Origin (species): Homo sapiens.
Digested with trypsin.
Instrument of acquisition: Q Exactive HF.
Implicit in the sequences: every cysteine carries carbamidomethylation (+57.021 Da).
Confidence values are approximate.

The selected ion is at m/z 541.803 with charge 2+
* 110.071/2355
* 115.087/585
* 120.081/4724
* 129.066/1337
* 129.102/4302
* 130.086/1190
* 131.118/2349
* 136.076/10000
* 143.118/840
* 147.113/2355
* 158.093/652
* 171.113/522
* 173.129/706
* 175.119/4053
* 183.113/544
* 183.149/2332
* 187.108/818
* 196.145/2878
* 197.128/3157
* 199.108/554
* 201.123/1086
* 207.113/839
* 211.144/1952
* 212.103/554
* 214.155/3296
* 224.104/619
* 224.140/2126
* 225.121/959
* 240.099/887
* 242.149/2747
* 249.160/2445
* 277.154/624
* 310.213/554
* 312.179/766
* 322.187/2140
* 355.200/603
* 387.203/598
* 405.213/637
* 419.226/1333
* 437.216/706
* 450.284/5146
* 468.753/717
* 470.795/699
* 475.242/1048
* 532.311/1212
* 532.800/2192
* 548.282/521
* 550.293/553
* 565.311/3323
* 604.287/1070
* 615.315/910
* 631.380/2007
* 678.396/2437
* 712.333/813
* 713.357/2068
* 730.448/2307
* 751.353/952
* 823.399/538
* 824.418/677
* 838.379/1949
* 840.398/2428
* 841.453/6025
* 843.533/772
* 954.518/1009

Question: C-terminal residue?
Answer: Lysine, i.e. K.

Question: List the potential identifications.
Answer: QLYIDFRK
Certainty: near certain
Other candidates: nothing close

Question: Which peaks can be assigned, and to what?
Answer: 147.113 y1 | 450.284 y3 | 565.311 y4 | 678.396 y5 | 841.453 y6 | 242.149 b2 | 405.213 b3 | 468.753 b7^2 | 129.102 y1-H2O | 130.086 y1-NH3 | 548.282 y4-NH3 | 824.418 y6-NH3 | 224.140 b2-H2O | 225.121 b2-NH3 | 387.203 b3-H2O | 615.315 b5-H2O | 214.155 a2 | 532.800 parent-H2O^2 | 249.160 int(LY-CO) | 277.154 int(LY) | 120.081 imm F | 136.076 imm Y

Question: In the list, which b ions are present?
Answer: b2, b3 and b7.

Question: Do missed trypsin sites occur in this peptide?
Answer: Yes; the enzyme missed 1, after R7.

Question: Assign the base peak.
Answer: The signal at m/z 136.076 is annotated imm Y: the immonium ion of tyrosine.